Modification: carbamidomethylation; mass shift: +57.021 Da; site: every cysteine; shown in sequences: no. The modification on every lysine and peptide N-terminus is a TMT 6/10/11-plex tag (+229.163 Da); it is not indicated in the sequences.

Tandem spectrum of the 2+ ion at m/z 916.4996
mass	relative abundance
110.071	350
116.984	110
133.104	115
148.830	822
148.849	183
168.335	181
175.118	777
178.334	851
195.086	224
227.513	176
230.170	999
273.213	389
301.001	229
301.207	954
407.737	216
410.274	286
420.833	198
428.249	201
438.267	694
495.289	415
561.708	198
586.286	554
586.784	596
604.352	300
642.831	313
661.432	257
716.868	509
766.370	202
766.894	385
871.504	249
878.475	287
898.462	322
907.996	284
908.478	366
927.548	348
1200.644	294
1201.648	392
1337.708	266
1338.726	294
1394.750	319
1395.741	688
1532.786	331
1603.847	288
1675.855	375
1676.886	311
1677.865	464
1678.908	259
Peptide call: AHGHCLHEIFLLR
Estimated probability: 0.99
Mods: only the fixed ones; Calculated monoisotopic mass: 1830.9878 Da; Mass error: -1.7 ppm; Explained intensity: 48%; Protein: Alkyldihydroxyacetonephosphate synthase, peroxisomal (AGPS, O00116); Protein positions: 186-198; Taxon: Homo sapiens
Assigned peaks: 175.118 y1 | 661.432 y5 | 927.548 y7 | 1200.644 y9 | 1337.708 y10 | 1394.750 y11 | 301.207 b1 | 438.267 b2 | 495.289 b3 | 586.286 b8 2+ | 642.831 b9 2+ | 273.213 a1 | 410.274 a2 | 907.996 p-NH3 2+ | 110.071 immonium H | 230.170 tag ion | 586.784 b8 2+ M+1 | 1201.648 y9 M+1

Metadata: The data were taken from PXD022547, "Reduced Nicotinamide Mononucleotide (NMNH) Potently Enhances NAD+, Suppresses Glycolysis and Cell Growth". Species: Homo sapiens. The sample: material: cultured cells. Peptides were produced with trypsin as the protease. Instrument and fragmentation method: Orbitrap Fusion Lumos, HCD.